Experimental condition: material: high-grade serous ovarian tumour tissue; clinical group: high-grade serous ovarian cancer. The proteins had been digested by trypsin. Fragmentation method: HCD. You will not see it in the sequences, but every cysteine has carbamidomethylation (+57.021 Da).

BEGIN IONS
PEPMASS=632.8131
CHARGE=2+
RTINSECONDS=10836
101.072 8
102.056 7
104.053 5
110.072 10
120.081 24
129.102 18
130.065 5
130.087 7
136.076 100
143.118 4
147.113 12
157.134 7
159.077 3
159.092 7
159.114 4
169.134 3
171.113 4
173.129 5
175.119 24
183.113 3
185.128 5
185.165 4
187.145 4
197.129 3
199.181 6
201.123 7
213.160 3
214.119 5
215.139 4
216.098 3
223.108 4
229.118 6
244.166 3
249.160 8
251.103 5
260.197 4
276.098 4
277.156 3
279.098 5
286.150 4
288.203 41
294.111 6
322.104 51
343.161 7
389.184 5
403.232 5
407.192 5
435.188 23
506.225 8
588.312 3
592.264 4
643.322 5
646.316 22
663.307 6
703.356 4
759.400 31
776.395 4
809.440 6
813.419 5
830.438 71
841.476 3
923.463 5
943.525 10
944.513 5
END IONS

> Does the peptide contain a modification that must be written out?
Yes: carbamylation on the N-terminus.

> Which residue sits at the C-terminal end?
Arginine, i.e. R.

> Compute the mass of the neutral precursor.
Taking the proton mass 1.00728 off the m/z and then multiplying by 2 gives 1263.612 Da.

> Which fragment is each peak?
y1 +R at 175.119 | y2 +L at 288.203 | y3 +D at 403.232 | y5 +NE at 646.316 | y6 +L at 759.400 | y7 +A at 830.438 | y8 +I at 943.525 | b2 +(carb)-DY at 322.104 | b3 +I at 435.188 | b4 +A at 506.225 | a2 at 294.111 | a3 at 407.192 | int(IA-CO) at 157.134 | int(IA) at 185.128 | int(DL-CO) at 201.123 | int(DL) at 229.118 | int(YI-CO) at 249.160 | int(YI) at 277.156 | immonium E at 102.056 | immonium Y at 136.076

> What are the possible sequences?
(carb)-DYIALNEDLR
Confidence in the match: 0.90
Also possible: (carb)-DYLALNEDLR, probability 0.10
These differ only by I and L, which have the same mass.

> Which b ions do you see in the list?
b2, b3 and b4.

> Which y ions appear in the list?
y1, y2, y3, y5, y6, y7 and y8.